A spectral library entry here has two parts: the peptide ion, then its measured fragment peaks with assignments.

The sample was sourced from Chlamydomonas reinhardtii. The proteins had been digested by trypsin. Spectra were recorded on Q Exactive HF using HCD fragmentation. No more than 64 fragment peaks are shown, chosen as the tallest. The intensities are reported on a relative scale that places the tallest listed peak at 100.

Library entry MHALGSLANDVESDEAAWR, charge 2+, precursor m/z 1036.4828
[
(148.09;6)
(158.09;9) (y1-NH3)
(159.09;7) (W immonium)
(166.06;14)
(175.12;50) (y1)
(181.11;4) (int(HA-CO))
(183.15;9)
(185.13;4) (int(AL))
(195.11;5)
(196.09;8)
(209.10;13) (int(HA))
(221.10;8)
(241.11;13) (a2)
(246.16;8)
(252.08;19)
(269.11;100) (b2)
(272.17;5)
(288.20;4)
(300.16;4)
(304.18;7)
(308.20;8)
(322.13;8) (b3-H2O)
(339.20;5)
(340.14;65) (b3)
(341.18;4)
(342.14;4)
(344.17;4) (y2-NH3)
(350.18;5)
(361.20;6) (y2)
(425.23;4)
(432.23;4) (y3)
(436.26;15)
(444.29;9)
(503.27;12) (y4)
(597.28;4) (b6)
(632.32;29) (y5)
(644.37;22)
(706.37;5)
(715.36;4)
(801.41;5)
(815.40;8)
(834.37;11) (y7)
(864.93;8)
(963.42;5) (y8)
(1018.44;8)
(1028.02;4)
(1028.52;13)
(1030.53;14)
(1043.55;20)
(1062.48;15) (y9)
(1177.52;7) (y10)
(1194.54;5)
(1255.62;10)
(1362.59;12) (y12)
(1429.71;10)
(1430.73;7)
(1475.67;7) (y13)
(1562.72;6) (y14)
(1602.77;5)
(1619.74;15) (y15)
(1620.75;17) (y15 13C)
(1732.83;8) (y16)
(1733.82;10) (y16 13C)
(1803.84;14) (y17)
]
Estimated confidence: secure

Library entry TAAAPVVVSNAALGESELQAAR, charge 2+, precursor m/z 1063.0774
[
(147.11;17)
(155.08;19) (b2-H2O)
(169.13;52) (int(PV-CO))
(173.09;51) (b2)
(175.12;75) (y1)
(181.10;10)
(197.13;100) (int(PV))
(199.11;16)
(226.12;16) (b3-H2O)
(232.14;11)
(242.11;13)
(244.13;66) (b3)
(268.17;12) (int(APV))
(270.15;18)
(272.17;13)
(276.13;23)
(296.20;53) (int(PVV))
(297.16;17) (b4-H2O)
(298.17;12)
(315.17;16) (b4)
(317.19;14) (y3)
(344.15;13)
(369.21;13)
(395.26;19) (int(PVVV))
(534.79;11)
(558.34;20) (y5)
(745.32;13)
(888.42;17)
(960.47;39) (y9)
(999.49;14)
(1045.49;13)
(1073.56;17) (y10)
(1101.56;32)
(1144.59;33) (y11)
(1215.63;27) (y12)
(1329.69;17) (y13)
(1416.70;60) (y14)
(1515.76;55) (y15)
(1614.84;29) (y16)
(1737.14;14)
(1810.95;46) (y18)
]
Estimated confidence: secure

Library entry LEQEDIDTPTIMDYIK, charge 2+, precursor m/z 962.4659
[
(136.08;72) (Y immonium)
(143.12;13)
(147.11;70) (y1)
(155.08;19)
(157.13;16)
(158.09;14)
(167.08;13)
(171.11;28)
(175.12;36)
(181.10;41)
(185.13;16)
(187.07;29)
(187.14;17)
(195.08;18)
(197.13;16)
(199.11;35)
(201.12;35)
(212.10;31)
(213.09;22)
(215.14;100) (a2)
(229.09;18)
(229.12;27)
(230.11;18)
(231.10;19)
(234.14;17)
(240.10;78)
(241.08;52)
(243.13;38) (b2)
(244.17;15)
(245.08;16)
(249.16;22)
(258.11;44)
(258.15;25)
(258.30;14)
(260.20;28) (y2)
(266.19;17)
(272.17;22)
(279.10;16)
(282.14;18)
(294.18;23) (int(PTI-H2O))
(309.16;14)
(312.19;22) (int(PTI))
(355.13;49) (int(QED-H2O))
(356.11;35)
(371.19;20) (b3)
(373.13;15) (int(QED))
(397.17;27)
(410.14;24) (int(MDY))
(423.26;53) (y3)
(443.23;13) (int(PTIM))
(510.26;16)
(538.29;23) (y4)
(558.26;65) (int(PTIMD))
(583.24;15)
(600.25;14)
(616.28;14)
(669.33;22) (y5)
(782.42;17) (y6)
(980.51;29) (y8)
(981.50;14)
(1027.10;14)
(1081.57;17) (y9)
(1089.91;15)
(1196.58;22) (y10)
]
Estimated confidence: secure